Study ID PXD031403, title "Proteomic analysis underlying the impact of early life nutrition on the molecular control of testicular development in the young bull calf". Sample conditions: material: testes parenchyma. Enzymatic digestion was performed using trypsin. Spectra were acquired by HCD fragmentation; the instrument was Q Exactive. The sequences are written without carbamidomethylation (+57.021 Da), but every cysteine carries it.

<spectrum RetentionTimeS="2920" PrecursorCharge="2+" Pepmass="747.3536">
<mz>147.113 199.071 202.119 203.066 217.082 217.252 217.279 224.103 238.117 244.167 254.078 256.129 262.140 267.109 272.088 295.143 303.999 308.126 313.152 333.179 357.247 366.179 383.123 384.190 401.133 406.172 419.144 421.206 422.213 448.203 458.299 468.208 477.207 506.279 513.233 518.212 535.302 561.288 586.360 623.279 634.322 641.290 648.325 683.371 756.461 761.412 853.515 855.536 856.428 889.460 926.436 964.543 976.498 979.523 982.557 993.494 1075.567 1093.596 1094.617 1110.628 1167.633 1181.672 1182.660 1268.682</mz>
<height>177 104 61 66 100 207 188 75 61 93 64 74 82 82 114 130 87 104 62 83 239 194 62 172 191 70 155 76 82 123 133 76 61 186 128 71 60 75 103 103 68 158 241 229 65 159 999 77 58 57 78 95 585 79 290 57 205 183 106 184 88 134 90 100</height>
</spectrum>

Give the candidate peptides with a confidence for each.
1. DSSEVSQLSIDADK: 99%

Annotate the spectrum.
ion	m/z
y1	147.113
b2	203.066
y2	262.140
b3-18	272.088
y3	333.179
b4-18	401.133
b4	419.144
y4	448.203
b5	518.212
y5	561.288
y6	648.325
y7	761.412
y8	889.460
y9	976.498
y10	1075.567
Another precursor seems to contribute: AGPSAQEPGIQTPLK [z=2] - b4 313.152, b5 384.190, y4 458.299, y5 586.360, b7 641.290, y7 756.461, y8 853.515, y9 982.557, y12 1268.682